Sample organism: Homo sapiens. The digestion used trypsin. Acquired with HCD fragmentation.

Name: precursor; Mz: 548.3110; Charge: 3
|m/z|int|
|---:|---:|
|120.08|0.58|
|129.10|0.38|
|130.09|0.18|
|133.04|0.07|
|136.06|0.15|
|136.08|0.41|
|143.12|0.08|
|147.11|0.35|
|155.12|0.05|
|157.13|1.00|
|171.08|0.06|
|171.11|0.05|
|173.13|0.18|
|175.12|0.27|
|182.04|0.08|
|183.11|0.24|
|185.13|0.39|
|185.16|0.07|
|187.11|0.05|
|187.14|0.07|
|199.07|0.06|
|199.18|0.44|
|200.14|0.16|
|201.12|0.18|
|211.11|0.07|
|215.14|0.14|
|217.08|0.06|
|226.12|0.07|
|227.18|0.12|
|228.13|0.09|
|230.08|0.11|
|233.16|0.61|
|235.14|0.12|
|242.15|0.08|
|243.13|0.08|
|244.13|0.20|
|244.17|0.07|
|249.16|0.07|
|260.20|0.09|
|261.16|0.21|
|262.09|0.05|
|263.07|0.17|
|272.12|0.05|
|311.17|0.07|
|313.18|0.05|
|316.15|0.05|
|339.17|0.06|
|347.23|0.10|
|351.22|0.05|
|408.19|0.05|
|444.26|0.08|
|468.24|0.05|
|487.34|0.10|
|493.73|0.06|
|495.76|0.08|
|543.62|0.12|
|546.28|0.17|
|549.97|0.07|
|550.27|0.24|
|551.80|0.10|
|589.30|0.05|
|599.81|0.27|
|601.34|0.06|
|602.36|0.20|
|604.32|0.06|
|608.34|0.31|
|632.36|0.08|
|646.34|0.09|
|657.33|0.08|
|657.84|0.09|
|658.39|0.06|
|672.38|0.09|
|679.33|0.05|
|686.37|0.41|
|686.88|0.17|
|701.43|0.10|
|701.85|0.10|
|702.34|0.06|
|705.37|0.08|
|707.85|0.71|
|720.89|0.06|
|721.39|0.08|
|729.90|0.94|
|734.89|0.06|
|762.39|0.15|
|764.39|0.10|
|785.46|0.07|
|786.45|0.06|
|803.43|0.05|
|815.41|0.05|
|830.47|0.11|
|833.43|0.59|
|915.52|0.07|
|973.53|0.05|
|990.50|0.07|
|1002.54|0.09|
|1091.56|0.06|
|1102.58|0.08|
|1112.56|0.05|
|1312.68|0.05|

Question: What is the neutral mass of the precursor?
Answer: It comes to 1641.911 Da, via (m/z − 1.00728) × 3.

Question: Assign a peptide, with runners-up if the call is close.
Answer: ALSGVLEQDRVQSLK
How sure: secure, 99%

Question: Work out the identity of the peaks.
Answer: a2 = 157.13, y13++ = 729.90, b2 = 185.13, y1-H2O = 129.10, y1 = 147.11, y10++ = 608.34, internal-SGV = 244.13, y1-NH3 = 130.09, y3 = 347.23, y9++ = 551.80, y2 = 260.20, y13-NH3++ = 721.39, y9 = 1102.58, internal-SGV-H2O = 226.12, b4-H2O = 311.17, a3 = 244.17, y13-H2O++ = 720.89, y8 = 973.53